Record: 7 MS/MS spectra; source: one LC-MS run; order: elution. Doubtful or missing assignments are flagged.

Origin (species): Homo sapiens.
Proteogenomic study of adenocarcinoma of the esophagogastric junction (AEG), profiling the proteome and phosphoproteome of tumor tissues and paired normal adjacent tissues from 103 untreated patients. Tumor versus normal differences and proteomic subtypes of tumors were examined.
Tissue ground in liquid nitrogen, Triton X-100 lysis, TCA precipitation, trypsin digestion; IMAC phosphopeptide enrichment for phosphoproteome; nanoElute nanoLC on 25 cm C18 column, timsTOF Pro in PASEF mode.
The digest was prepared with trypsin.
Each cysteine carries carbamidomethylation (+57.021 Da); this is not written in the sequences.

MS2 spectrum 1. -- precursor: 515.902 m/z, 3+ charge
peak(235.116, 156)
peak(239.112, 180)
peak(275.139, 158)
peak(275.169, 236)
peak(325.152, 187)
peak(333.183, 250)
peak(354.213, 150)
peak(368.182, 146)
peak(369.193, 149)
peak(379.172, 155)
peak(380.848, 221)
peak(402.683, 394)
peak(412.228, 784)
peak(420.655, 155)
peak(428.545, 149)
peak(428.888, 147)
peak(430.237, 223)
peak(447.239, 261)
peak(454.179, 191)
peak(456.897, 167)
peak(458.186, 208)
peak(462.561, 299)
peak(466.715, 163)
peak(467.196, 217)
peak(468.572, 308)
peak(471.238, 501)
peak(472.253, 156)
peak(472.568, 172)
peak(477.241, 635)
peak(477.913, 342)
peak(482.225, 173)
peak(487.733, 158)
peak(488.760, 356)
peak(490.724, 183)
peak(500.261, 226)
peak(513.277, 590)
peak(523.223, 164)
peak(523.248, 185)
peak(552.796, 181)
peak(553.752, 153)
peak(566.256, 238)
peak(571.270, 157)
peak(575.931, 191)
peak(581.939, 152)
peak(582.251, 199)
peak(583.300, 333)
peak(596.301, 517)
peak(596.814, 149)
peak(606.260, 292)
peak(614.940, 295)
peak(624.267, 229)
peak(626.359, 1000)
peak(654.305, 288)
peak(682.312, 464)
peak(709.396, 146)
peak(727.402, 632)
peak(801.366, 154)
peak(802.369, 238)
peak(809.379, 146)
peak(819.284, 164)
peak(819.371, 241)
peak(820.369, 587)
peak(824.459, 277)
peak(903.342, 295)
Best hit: THSAGTS[Phospho]PTITHQK
Reliability: 80%
Also possible: THS[Phospho]AGTSPTITHQK - 15%
The doubt is over which residue is modified.
Observed mass: 1544.684 Da
Peak identities for the leading candidate:
239.112	b2
275.169	y2
379.172	b4-H2O
412.228	y3
447.239	y8-H3PO4^2
482.225	y13^3
513.277	y4
566.256	y10-H2O^2
624.267	b7-H3PO4
626.359	y5
654.305	y12^2
709.396	y6-H2O
727.402	y6
824.459	y7

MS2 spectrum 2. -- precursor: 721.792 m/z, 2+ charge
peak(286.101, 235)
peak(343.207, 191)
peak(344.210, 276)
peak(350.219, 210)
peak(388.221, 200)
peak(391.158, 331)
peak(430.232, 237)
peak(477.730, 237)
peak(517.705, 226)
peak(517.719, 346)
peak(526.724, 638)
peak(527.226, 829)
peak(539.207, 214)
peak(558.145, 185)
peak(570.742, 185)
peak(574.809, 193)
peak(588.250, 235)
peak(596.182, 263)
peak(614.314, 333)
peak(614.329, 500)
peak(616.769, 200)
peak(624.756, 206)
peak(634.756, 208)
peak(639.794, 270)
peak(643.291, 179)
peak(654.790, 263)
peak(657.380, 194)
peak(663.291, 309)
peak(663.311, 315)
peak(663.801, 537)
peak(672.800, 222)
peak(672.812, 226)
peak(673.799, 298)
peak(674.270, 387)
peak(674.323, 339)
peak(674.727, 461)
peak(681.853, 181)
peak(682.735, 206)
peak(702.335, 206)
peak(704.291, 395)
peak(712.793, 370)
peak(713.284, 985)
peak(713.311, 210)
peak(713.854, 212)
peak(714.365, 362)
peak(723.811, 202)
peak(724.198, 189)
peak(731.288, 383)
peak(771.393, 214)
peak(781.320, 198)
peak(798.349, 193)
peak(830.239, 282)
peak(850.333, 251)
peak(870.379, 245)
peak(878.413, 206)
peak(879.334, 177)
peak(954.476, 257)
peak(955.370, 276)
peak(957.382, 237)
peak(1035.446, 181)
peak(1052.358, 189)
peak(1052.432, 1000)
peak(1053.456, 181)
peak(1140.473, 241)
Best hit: SSESPSSS[Phospho]PSSPAR
Reliability: 85%
Elemental formula: C53H88N17O28P; Monoisotopic mass: 1441.5722 Da; Observed mass: 1441.569 Da; Order not shown by the fragments: E3-S4, P9-S10, P12-R14
Peak identities:
286.101	b3-H2O
343.207	y3
391.158	y7^2
430.232	y4
477.730	y10-H3PO4^2
517.719	y10-H2O^2
526.724	y10^2
527.226	y10^2 isotope
614.329	y6
634.756	y12^2
672.800	precursor-H3PO4^2
712.793	precursor-H2O^2
713.284	precursor-NH3^2
731.288	b8-H3PO4
781.320	y7
850.333	y8-H2O
954.476	y10-H3PO4
955.370	y9
1052.432	y10

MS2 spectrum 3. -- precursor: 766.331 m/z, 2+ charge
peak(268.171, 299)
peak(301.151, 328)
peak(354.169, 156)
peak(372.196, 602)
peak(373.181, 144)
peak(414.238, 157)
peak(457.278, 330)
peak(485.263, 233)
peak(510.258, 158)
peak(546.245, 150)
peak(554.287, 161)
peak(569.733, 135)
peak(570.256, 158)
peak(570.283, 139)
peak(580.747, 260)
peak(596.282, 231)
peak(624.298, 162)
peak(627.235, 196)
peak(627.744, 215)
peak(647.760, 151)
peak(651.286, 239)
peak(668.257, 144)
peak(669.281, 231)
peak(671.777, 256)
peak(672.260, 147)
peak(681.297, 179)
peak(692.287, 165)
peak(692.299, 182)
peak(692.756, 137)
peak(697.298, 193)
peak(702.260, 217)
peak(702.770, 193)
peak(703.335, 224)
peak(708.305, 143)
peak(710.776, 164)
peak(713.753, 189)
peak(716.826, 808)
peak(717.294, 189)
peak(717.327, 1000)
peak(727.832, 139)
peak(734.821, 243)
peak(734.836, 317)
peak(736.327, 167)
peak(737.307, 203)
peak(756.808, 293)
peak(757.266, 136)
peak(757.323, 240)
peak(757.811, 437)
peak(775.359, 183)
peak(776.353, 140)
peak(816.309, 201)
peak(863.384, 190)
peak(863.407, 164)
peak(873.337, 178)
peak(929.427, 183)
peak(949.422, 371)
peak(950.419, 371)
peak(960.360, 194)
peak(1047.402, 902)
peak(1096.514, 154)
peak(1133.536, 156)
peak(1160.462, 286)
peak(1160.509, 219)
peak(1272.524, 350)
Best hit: TAQALSSGSGS[Phospho]QETK
Reliability: 50%
Also possible: TAQALSSGSGSQET[Phospho]K - 40%; TAQALSSGS[Phospho]GSQETK - 5%
The doubt is over which residue is modified.
Observed mass: 1530.647 Da
Peak identities for the leading candidate:
301.151	b3
457.278	a5
485.263	b5
554.287	b6-H2O
580.747	y11^2
671.777	y13-NH3^2
672.260	y5
757.323	precursor-H2O^2
757.811	precursor-NH3^2
775.359	y8-H3PO4
816.309	y7
873.337	y8
929.427	b11-H3PO4
949.422	y10-H3PO4
950.419	y10-H3PO4 isotope
960.360	y9
1047.402	y10
1133.536	y12-H3PO4
1160.462	y11

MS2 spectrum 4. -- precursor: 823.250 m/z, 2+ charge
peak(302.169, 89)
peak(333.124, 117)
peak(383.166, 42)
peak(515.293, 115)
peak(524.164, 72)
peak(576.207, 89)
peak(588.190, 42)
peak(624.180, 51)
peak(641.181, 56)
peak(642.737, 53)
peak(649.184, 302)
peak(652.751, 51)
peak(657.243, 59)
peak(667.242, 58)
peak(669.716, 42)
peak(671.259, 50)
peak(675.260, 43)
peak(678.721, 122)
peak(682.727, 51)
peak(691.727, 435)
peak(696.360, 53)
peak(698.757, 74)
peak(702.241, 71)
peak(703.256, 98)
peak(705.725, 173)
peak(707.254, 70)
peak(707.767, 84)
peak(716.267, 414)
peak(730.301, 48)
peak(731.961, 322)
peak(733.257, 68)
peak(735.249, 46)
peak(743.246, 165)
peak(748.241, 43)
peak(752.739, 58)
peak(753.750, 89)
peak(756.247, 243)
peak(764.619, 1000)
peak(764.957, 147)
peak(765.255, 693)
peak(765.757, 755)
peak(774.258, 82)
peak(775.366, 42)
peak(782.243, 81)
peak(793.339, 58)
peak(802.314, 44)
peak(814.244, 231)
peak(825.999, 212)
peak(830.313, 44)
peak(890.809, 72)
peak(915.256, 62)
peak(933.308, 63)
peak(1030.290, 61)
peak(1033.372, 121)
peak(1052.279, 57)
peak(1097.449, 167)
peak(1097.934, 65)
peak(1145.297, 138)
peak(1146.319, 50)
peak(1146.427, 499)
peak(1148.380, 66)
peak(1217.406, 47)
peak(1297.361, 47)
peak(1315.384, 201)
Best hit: M[Oxidation]GGAGGEGS[Phospho]DDDTS[Phospho]LT
Reliability: 80%
Also possible: M[Oxidation]GGAGGEGS[Phospho]DDDT[Phospho]SLT - 5%
The doubt is over which residue is modified.
Observed mass: 1644.485 Da
Peak identities for the leading candidate:
302.169	y3-H3PO4
333.124	b4
383.166	b6-CH4SO
576.207	b7
702.241	b9-H3PO4
774.258	precursor-H3PO4^2
814.244	precursor-H2O^2
915.256	b10
1030.290	b11
1052.279	y9-H2O
1145.297	b12
1148.380	b13-H3PO4
1315.384	b14-H3PO4

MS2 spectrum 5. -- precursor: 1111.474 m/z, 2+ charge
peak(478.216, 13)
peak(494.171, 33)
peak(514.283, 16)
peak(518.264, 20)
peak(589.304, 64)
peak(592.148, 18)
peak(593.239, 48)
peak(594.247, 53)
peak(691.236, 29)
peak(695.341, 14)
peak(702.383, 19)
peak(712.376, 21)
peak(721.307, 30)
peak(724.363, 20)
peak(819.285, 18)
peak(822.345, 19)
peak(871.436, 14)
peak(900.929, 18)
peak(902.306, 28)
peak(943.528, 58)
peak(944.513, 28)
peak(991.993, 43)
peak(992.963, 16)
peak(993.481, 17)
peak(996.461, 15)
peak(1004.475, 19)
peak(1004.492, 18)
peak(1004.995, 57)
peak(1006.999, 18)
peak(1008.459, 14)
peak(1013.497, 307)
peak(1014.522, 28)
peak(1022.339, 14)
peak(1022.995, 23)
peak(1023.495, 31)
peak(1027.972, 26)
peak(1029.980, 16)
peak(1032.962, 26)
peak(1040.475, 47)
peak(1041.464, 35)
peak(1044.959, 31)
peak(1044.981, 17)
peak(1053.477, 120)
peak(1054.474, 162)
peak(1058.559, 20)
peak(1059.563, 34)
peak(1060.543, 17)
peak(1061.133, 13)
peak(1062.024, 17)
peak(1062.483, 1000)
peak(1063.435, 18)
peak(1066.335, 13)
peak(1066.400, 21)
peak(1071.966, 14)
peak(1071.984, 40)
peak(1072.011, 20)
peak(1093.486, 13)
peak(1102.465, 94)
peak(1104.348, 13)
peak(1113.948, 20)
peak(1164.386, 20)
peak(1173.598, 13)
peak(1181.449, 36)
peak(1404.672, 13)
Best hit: S[Phospho]RTS[Phospho]VQTEDDQLIAGQSAR
Reliability: 70%
Also possible: S[Phospho]RT[Phospho]SVQTEDDQLIAGQSAR - 20%; SRT[Phospho]S[Phospho]VQTEDDQLIAGQSAR - 10%
The doubt is over which residue is modified.
Observed mass: 2220.933 Da
Peak identities for the leading candidate:
494.171	b4-H3PO4
518.264	y5
589.304	y6
592.148	b4
593.239	b5-H3PO4
702.383	y7
721.307	b6-H3PO4
819.285	b6
822.345	b7-H3PO4
900.929	y17-H3PO4^2
902.306	b7-H2O
943.528	y9
1027.972	y18^2
1058.559	y10
1062.483	precursor-H3PO4^2
1066.400	b9-H3PO4
1102.465	precursor-H2O^2
1164.386	b9
1173.598	y11
1181.449	b10-H3PO4

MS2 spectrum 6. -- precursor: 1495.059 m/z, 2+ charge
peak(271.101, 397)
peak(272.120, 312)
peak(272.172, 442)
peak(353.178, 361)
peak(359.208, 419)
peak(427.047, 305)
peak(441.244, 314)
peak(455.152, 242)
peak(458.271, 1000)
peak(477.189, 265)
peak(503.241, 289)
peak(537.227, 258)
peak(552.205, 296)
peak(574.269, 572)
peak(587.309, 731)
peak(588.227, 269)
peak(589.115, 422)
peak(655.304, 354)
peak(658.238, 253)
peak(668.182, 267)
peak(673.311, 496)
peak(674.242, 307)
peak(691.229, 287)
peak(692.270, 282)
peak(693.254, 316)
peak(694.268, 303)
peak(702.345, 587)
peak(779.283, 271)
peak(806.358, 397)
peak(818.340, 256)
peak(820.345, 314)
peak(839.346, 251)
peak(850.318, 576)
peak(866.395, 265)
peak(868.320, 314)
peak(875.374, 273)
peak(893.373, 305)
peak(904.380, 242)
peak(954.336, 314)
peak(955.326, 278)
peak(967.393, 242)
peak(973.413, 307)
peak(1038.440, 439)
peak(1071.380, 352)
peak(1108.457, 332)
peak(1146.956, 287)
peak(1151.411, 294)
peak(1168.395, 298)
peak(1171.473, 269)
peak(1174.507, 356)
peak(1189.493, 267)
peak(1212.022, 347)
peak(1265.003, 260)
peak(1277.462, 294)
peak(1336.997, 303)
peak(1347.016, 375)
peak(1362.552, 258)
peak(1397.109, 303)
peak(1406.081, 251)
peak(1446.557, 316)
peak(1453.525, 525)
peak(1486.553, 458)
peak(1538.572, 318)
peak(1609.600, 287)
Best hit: SISQSSTDSYSSAAS[Phospho]YTDS[Phospho]SDDEVSPR
Reliability: 25%
Also possible: SISQSSTDSYSSAAS[Phospho]YTDSS[Phospho]DDEVSPR - 10%; SISQSSTDSYSS[Phospho]AASYTDS[Phospho]SDDEVSPR - 10%; SISQSSTDSYSS[Phospho]AASYTDSS[Phospho]DDEVSPR - 5%
The doubt is over which residue is modified.
Observed mass: 2988.103 Da
Peak identities for the leading candidate:
272.172	y2
359.208	y3
441.244	y4-NH3
458.271	y4
503.241	b5
587.309	y5
673.311	b7-H2O
702.345	y6
806.358	b8
875.374	b9-H2O
893.373	b9
973.413	y9-H3PO4
1038.440	b10-H2O
1071.380	y9
1168.395	y10-H2O
1189.493	y11-H3PO4
1486.553	precursor-NH3^2

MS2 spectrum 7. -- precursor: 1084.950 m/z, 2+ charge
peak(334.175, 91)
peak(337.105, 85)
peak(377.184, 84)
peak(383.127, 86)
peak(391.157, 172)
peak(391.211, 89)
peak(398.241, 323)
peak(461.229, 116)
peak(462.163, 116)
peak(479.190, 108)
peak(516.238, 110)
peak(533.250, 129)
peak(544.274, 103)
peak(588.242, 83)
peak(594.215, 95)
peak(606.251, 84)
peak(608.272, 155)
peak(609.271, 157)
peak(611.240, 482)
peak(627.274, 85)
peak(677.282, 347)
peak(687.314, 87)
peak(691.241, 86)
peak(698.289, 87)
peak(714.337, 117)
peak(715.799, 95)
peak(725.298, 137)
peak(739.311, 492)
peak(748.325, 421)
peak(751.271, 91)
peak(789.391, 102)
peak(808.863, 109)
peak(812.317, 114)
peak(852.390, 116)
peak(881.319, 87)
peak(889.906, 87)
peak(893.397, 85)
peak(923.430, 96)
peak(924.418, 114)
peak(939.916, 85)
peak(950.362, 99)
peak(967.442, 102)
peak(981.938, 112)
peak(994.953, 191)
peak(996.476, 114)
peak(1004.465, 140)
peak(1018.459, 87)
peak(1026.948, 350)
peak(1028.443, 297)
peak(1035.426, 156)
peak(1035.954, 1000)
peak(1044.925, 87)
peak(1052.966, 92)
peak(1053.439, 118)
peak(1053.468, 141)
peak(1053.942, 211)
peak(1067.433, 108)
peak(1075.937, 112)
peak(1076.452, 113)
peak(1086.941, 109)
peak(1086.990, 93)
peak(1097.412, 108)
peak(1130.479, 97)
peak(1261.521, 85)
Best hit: KS[Phospho]SLDSNSSEMAIMM[Oxidation]GADAK
Reliability: 50%
Also possible: KSS[Phospho]LDSNSSEMAIMM[Oxidation]GADAK - 40%
The doubt is over which residue is modified.
Observed mass: 2167.885 Da
Peak identities for the leading candidate:
383.127	b3
398.241	b4-H3PO4
461.229	y5
479.190	b4-NH3
544.274	y6-CH4SO
594.215	b5-NH3
608.272	y6
611.240	b5
627.274	y12-NH3^2
698.289	b6
714.337	b7-H3PO4
715.799	b13^2
739.311	y7
812.317	b7
852.390	y8
923.430	y9
1035.954	precursor-H3PO4^2
1075.937	precursor-H2O^2
1076.452	precursor-NH3^2
1097.412	b10-H2O